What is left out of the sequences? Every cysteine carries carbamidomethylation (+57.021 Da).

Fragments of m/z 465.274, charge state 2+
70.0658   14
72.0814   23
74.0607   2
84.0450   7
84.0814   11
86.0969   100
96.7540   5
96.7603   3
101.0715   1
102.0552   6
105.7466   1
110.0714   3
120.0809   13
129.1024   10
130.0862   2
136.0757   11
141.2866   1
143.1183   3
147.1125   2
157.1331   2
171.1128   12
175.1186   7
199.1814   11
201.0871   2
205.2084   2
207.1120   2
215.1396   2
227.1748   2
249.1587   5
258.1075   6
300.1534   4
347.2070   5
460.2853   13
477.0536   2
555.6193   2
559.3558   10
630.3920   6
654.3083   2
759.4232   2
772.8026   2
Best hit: LGEAVLTAR, 0.99
Mods: none
Chemical formula: C40H72N12O13
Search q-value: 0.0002
Assigned peaks:
72.0814: immonium V
74.0607: immonium T
84.0450: immonium E-H2O
86.0969: immonium L/I
102.0552: immonium E
143.1183: a_2
171.1128: b_2
175.1186: y_1
201.0871: EA internal
215.1396: LT internal
258.1075: GEA internal
300.1534: b_3
347.2070: y_3
460.2853: y_4
559.3558: y_5
630.3920: y_6
759.4232: y_7

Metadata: Sample: Trichoplax sp. H2. Recorded for this sample: material: whole animals. The peptides come from proteins digested with trypsin. Fragmentation by HCD; spectra measured on Q Exactive.